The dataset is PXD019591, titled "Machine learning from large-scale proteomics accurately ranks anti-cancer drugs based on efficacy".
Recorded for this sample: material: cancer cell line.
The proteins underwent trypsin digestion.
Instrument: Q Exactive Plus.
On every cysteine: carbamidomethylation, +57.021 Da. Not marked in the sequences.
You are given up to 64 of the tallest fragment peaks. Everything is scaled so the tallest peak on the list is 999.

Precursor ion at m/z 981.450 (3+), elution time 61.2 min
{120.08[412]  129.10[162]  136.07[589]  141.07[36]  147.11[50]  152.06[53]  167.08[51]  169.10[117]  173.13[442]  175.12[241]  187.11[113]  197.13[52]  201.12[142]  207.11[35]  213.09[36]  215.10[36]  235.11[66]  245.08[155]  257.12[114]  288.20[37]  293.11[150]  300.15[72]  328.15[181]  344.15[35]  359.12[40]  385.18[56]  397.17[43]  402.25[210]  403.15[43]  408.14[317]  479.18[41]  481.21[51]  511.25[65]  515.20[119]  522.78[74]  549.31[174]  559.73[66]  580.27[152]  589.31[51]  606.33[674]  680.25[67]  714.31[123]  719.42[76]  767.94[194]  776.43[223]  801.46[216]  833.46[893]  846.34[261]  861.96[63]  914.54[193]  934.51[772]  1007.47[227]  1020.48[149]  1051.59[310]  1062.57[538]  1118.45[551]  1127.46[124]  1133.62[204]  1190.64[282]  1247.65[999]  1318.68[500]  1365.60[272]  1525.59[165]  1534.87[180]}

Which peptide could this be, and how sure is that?
VPADQS[Phospho]PAGSGAYEDVAGGAQTGGLGFNLR
Conf.: strong
Not ruled out: VPADQSPAGS[Phospho]GAYEDVAGGAQTGGLGFNLR, very weak
Too few site-determining ions to place the modification firmly.

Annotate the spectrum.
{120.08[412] [imm(F)]  129.10[162] [?]  136.07[589] [imm(Y)]  141.07[36] [?]  147.11[50] [?]  152.06[53] [?]  167.08[51] [?]  169.10[117] [PA internal]  173.13[442] [?]  175.12[241] [y1]  187.11[113] [DV-CO internal]  197.13[52] [b2]  201.12[142] [?]  207.11[35] [AY-CO internal]  213.09[36] [?]  215.10[36] [DV internal]  235.11[66] [AY internal]  245.08[155] [ED internal]  257.12[114] [GAQ internal]  288.20[37] [y2]  293.11[150] [YE internal]  300.15[72] [?]  328.15[181] [?]  344.15[35] [EDV internal]  359.12[40] [?]  385.18[56] [?]  397.17[43] [?]  402.25[210] [y3]  403.15[43] [?]  408.14[317] [YED internal]  479.18[41] [AYED internal]  481.21[51] [?]  511.25[65] [b5]  515.20[119] [?]  522.78[74] [y10-H2O^2+]  549.31[174] [y4]  559.73[66] [?]  580.27[152] [b6-H3PO4]  589.31[51] [y5-NH3]  606.33[674] [y5]  680.25[67] [?]  714.31[123] [?]  719.42[76] [y6]  767.94[194] [?]  776.43[223] [y7]  801.46[216] [?]  833.46[893] [y8]  846.34[261] [b8]  861.96[63] [?]  914.54[193] [?]  934.51[772] [y9]  1007.47[227] [?]  1020.48[149] [?]  1051.59[310] [?]  1062.57[538] [y10]  1118.45[551] [b12]  1127.46[124] [?]  1133.62[204] [?]  1190.64[282] [?]  1247.65[999] [y13]  1318.68[500] [y14]  1365.60[272] [?]  1525.59[165] [b15]  1534.87[180] [?]}

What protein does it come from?
Tyrosine-protein phosphatase non-receptor type 18 (PTPN18, Q99952), residues 414 to 443.

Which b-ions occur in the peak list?
b2, b5, b8, b12 and b15.

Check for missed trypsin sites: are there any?
None.

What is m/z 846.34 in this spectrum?
At m/z 846.34: b8, corresponding to the first 8 residues (VPADQSPA), charge 1+.